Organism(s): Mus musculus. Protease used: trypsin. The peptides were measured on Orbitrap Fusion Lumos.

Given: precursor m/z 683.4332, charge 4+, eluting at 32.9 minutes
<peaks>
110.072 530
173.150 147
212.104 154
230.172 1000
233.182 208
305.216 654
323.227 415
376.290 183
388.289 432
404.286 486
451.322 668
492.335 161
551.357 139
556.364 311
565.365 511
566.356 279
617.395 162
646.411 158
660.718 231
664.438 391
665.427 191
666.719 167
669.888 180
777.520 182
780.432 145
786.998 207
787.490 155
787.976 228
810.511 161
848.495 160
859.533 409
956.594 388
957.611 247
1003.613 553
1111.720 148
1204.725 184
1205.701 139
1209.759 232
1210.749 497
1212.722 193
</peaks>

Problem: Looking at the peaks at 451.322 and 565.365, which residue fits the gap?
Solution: The spacing comes out at 114.043. That corresponds to asparagine (N), residue mass 114.043.

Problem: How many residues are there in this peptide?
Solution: Number of residues: 13.

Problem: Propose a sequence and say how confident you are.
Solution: {"(+304.21)-VFK(+304.21)QPSK(+304.21)PEIVNK(+304.21)": 0.99}

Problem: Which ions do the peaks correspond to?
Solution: 305.216 tag ion | 376.290 a1 | 404.286 b1 | 451.322 y1 | 492.335 b3²⁺ | 551.357 b2 | 556.364 b4²⁺ | 565.365 y2 | 617.395 PSK(+304.21) internal | 664.438 y3 | 777.520 y4 | 810.511 y9²⁺ | 1003.613 y6 | 1111.720 b4